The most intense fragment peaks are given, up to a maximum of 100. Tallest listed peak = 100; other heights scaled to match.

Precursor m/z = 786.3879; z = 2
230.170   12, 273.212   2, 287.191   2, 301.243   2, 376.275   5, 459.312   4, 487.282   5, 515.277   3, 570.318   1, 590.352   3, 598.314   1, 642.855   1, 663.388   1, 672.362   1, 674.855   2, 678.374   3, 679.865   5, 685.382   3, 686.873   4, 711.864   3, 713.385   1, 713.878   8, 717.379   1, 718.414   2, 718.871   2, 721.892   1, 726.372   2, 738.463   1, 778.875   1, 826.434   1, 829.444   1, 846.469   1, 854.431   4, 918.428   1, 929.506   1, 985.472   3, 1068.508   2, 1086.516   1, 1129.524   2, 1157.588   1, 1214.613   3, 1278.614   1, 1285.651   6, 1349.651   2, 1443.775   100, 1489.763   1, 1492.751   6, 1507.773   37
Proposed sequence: [TMT6plex]-GGGNM[Oxidation]QQM[Oxidation]MK[TMT6plex]
Probability: 55%
Close rivals: [TMT6plex]-GGGNM[Oxidation]QQMM[Oxidation]K[TMT6plex], 35%
The site of the modification is ambiguous.
Protein match: Nucleoid-associated protein SAV0479 (SAV0479, P67262); Protein's organism: Staphylococcus aureus
Annotated peaks, assuming the first: intact tag at 230.170, a4 at 487.282, y1 at 376.275, b7-CH4SO at 854.431, y3-CH4SO at 590.352, b4 at 515.277, b6-CH4SO at 726.372, y4-CH4SO at 718.414, b1 at 287.191, b5-CH4SO at 598.314, y5-CH4SO at 846.469, b7 at 918.428

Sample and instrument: Material from Staphylococcus aureus was analysed. The sample: tmt mix: ticagrelor doses and temperatures (2D thermal proteome profiling). The peptides come from proteins digested with trypsin. Data were collected on Q Exactive.